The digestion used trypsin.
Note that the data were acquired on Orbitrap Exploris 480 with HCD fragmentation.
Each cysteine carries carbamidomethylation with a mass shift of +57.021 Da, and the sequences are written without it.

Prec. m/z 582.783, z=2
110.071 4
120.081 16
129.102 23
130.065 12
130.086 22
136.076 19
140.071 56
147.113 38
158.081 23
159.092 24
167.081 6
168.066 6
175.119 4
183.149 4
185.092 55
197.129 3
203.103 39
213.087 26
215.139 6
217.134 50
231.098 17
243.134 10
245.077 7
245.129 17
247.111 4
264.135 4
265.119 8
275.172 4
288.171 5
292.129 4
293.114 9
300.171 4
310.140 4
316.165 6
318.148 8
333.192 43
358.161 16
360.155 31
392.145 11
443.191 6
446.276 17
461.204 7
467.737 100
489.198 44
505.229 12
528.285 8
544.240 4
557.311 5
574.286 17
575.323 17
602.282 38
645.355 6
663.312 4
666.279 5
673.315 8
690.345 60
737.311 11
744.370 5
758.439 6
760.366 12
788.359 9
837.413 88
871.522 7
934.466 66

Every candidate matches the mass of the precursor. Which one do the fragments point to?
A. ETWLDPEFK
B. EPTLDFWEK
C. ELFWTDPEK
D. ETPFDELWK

D, which is ETPFDELWK. b and y ions that find a matching peak: 4 for A, 2 for B, 2 for C and 9 for D.

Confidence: confident
Assignments: 120.081 (immonium F); 129.102 (y1-H2O); 130.086 (y1-NH3); 147.113 (y1); 159.092 (immonium W); 203.103 (a2); 213.087 (b2-H2O); 215.139 (int(EL-CO)); 217.134 (int(PF-CO)); 231.098 (b2); 243.134 (int(EL)); 245.077 (int(DE)); 245.129 (int(PF)); 300.171 (int(LW)); 310.140 (b3-H2O); 316.165 (y2-NH3); 333.192 (y2); 358.161 (int(DEL)); 360.155 (int(PFD)); 392.145 (int(FDE)); 446.276 (y3); 461.204 (int(TPFD)); 467.737 (y7 2+); 489.198 (int(PFDE)); 505.229 (int(FDEL)); 544.240 (int(DELW)); 557.311 (y4-H2O); 575.323 (y4); 602.282 (int(PFDEL)); 673.315 (y5-NH3); 690.345 (y5); 788.359 (int(PFDELW)); 837.413 (y6); 934.466 (y7)
Another precursor seems to contribute: M[+15.9949]VAPIIEELADEM[+15.9949]AGK (3+), giving 247.111 (b2); 275.172 (y3); 318.148 (b3); 528.285 (b5); 666.279 (y6); 737.311 (y7)